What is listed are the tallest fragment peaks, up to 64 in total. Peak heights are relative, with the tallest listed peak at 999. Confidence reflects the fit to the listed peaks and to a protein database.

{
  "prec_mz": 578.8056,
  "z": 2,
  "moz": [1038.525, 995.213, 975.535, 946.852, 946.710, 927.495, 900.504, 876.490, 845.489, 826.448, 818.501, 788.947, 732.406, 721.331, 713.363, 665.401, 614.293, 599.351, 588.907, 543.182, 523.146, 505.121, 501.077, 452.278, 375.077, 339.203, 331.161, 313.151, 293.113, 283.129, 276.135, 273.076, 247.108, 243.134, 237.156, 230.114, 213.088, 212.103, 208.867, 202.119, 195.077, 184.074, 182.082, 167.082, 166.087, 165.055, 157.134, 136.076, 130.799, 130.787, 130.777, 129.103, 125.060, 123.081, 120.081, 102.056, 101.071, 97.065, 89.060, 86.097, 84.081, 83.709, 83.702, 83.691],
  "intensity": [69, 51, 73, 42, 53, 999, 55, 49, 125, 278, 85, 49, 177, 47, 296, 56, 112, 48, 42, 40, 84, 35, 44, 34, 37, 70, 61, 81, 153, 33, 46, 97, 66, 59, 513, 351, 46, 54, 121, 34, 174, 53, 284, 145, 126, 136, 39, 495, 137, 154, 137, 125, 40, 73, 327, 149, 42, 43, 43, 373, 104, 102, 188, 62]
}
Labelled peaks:
- 927.495: y7
- 136.076: immonium Y
- 86.097: immonium L/I
- 230.114: b2
- 120.081: immonium F
- 713.363: y5
- 826.448: y6
- 293.113: int. EY
- 102.056: immonium E
- 166.087: y1
- 614.293: y4
- 313.151: b3-H2O
- 1038.525: y8-NH3
- 331.161: b3
- 212.103: b2-H2O
- 213.088: b2-NH3
- 101.071: immonium Q
- 202.119: a2
Top candidate: TQTLVREYF
Conf.: 0.99
Mods: none | Cleavages seen: 5 of 8 | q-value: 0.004 | Source protein: Elongation factor 1-gamma (EEF1G, P26641) | Precursor neutral mass: 1155.597 Da | Order taken from the database: T1-Q2, R6-Y8

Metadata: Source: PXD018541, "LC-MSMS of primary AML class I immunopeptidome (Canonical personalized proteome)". The material is from Homo sapiens. Conditions of this sample: material: leukemic blasts; clinical group: acute myeloid leukemia; extract: MHC class I peptides. Sample preparation did not include digestion with a protease. The data come from Q Exactive HF.